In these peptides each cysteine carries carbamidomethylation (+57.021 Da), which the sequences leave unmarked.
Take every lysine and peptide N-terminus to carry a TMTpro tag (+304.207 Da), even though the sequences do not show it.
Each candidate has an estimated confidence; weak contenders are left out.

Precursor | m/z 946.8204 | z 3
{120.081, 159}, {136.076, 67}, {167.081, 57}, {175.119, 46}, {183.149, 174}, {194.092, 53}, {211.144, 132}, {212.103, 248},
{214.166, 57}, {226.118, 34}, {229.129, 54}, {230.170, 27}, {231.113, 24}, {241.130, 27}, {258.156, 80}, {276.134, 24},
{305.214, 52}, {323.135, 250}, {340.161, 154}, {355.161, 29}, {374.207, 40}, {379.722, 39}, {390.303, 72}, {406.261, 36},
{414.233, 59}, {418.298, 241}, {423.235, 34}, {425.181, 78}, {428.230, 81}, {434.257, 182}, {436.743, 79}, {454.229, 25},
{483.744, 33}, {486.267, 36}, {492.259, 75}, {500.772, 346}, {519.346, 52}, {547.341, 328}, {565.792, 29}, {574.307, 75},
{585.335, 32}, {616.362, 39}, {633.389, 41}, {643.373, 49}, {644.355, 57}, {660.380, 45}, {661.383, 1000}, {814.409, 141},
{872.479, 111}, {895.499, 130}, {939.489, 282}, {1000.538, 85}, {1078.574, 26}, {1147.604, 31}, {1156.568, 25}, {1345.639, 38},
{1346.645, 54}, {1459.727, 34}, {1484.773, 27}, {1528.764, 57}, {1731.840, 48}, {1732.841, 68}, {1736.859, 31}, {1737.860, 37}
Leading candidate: IENPNQFVPLYTDPQEVLDM[Oxidation]R, 0.90
Modified residues: oxidation on M20 | Molecular formula: C120[13C]7H197N29[15N]2O40S | Theoretical neutral mass: 2837.4230 Da | Error: +5.8 ppm | Explained intensity: 51% | Bond coverage: 7 of 20 | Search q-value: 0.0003 | From protein: Beta-adducin (Add2, Q05764) | Species: Rattus norvegicus | Precursor neutral mass: 2837.439 Da | Stretches of unproven order: P4-N5, V8-M20
Assigned peaks: 175.119 [y1] | 418.298 [b1] | 547.341 [b2] | 661.383 [b3] | 872.479 [b5] | 1000.538 [b6] | 1147.604 [b7] | 258.156 [y2-CH4SO] | 486.267 [y4-CH4SO] | 585.335 [y5-CH4SO] | 939.489 [y8-CH4SO] | 1528.764 [y13-CH4SO] | 643.373 [b3-H2O] | 644.355 [b3-NH3] | 390.303 [a1] | 519.346 [a2] | 633.389 [a3] | 340.161 [PNQ internal] | 355.161 [PQE internal] | 374.207 [PLY internal] | 454.229 [PQEV internal] | 120.081 [imm. F] | 136.076 [imm. Y] | 305.214 [intact tag]
Apparently also in the isolation window: ELPTAFDYVEFTR, charge 2, m/z 946.49; its peaks: 423.235 [y3] | 814.409 [y6] | 1078.574 [b7] | 1345.639 [y11]

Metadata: Sampled organism(s): Rattus norvegicus. Sample details: material: whole brain. Digest: trypsin. Fragment spectra were generated by HCD and measured on Orbitrap Fusion.